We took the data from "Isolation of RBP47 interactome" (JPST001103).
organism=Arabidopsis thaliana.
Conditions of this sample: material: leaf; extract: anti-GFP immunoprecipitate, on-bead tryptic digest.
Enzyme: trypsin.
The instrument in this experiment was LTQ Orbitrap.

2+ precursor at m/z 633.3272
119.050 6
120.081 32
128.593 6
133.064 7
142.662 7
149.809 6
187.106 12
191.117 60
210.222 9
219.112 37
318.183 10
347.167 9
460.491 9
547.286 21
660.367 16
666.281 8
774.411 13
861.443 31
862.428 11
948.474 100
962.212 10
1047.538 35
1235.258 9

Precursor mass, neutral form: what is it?
A neutral mass of 1264.640 Da follows from (m/z − 1.00728) × 2.

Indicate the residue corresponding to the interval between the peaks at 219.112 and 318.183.
The gap comes to 99.071. The residue that fits is valine (V), residue mass 99.068.

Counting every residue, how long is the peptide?
A total of 12 residues.

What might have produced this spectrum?
AFVSSNLSLGDR [secure]

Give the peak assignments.
347.167 (y3), 547.286 (y5), 660.367 (y6), 774.411 (y7), 861.443 (y8), 948.474 (y9), 1047.538 (y10), 219.112 (b2), 318.183 (b3), 191.117 (a2), 187.106 (internal VS), 120.081 (F immonium)

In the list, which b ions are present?
b2 and b3.

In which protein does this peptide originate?
Eukaryotic translation initiation factor 3 subunit F (TIF3F1, O04202), residues 152 to 163 (not unique: other genes encoding it, 1).